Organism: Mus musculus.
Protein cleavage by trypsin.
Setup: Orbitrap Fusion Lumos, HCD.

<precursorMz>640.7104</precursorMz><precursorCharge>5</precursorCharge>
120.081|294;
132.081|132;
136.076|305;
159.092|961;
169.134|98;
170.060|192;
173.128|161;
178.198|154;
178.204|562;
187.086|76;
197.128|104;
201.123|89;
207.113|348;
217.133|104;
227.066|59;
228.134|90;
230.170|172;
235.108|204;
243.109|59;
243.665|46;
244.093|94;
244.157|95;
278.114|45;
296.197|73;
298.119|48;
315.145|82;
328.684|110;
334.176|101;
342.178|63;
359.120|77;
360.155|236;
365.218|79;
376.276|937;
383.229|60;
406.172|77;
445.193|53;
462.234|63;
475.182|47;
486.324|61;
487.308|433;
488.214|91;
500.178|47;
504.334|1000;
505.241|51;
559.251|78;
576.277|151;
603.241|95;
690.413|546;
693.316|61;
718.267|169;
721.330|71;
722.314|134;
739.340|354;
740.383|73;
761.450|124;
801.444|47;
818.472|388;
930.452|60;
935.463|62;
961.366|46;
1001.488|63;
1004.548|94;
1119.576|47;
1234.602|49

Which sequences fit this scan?
SFVQNYPVVSIEDPFDQDDWGAWQK[+229.1629]
Confidence in the match: 0.99
Alternatives: none close

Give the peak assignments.
120.081 [imm(F)], 136.076 [imm(Y)], 159.092 [imm(W)], 169.134 [int. PV-CO], 173.128 [int. SI-CO], 197.128 [int. PV], 201.123 [int. SI], 207.113 [a2], 228.134 [int. VQ], 230.170 [tag ion], 235.108 [b2], 243.109 [int. QN], 244.093 [int. DQ], 244.157 [y2-NH3 2+], 278.114 [int. NY], 296.197 [int. PVV], 315.145 [int. WQ], 334.176 [b3], 342.178 [int. VQN], 359.120 [int. DQD], 360.155 [int. DPF], 376.276 [y1], 383.229 [int. PVVS], 406.172 [int. QNY], 445.193 [int. SIED], 462.234 [b4], 475.182 [int. DPFD], 486.324 [y2-H2O], 487.308 [y2-NH3], 488.214 [int. PFDQ], 504.334 [y2], 505.241 [int. VQNY], 559.251 [b5-NH3], 576.277 [b5], 603.241 [int. PFDQD], 690.413 [y3], 718.267 [int. PFDQDD], 721.330 [b6-H2O], 722.314 [b6-NH3], 739.340 [b6], 761.450 [y4], 801.444 [y5-NH3], 818.472 [y5], 935.463 [b8], 1004.548 [y6], 1119.576 [y7], 1234.602 [y8]

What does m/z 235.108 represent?
Ion b2 is the peak at m/z 235.108: the first 2 residues (SF), charge 1+.

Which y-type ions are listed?
y1, y2, y3, y4, y5, y6, y7 and y8.

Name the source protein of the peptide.
Alpha-enolase (Eno1, P17182), residues 282 to 306.

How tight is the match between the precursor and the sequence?
That is an error of +0.6 ppm, since the calculated m/z is 640.7100.